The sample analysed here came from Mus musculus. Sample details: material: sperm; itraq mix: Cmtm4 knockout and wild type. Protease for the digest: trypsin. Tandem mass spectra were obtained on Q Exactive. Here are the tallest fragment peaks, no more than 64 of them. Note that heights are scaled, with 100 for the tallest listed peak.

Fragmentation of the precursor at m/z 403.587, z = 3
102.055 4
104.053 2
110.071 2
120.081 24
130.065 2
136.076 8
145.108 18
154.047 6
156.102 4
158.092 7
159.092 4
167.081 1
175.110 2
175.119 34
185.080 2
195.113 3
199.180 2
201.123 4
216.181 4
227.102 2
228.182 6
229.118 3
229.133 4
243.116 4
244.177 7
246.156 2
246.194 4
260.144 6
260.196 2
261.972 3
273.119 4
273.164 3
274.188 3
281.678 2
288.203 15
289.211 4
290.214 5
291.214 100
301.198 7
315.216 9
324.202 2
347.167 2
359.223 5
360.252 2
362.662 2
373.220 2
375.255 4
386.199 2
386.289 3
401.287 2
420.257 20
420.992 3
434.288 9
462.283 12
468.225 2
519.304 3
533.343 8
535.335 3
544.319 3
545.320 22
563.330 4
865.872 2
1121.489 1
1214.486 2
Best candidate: (+144.10)-VAFTLLEK(+144.10)
How sure: near certain, 99%
Modified residues: an iTRAQ 4-plex tag on the N-terminus and an iTRAQ 4-plex tag on K8; Molecular formula: C52[13C]6H97N11[15N]2O14; Explained intensity: 56%; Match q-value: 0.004; Order not shown by the fragments: none
Identified fragments: 291.21 is y1, 420.26 is y2, 533.34 is y3, 244.18 is b1, 315.22 is b2, 462.28 is b3, 563.33 is b4, 274.19 is y1-NH3, 545.32 is b4-H2O, 216.18 is a1, 434.29 is a3, 535.34 is a4, 102.06 is immonium E, 120.08 is immonium F, 145.11 is tag ion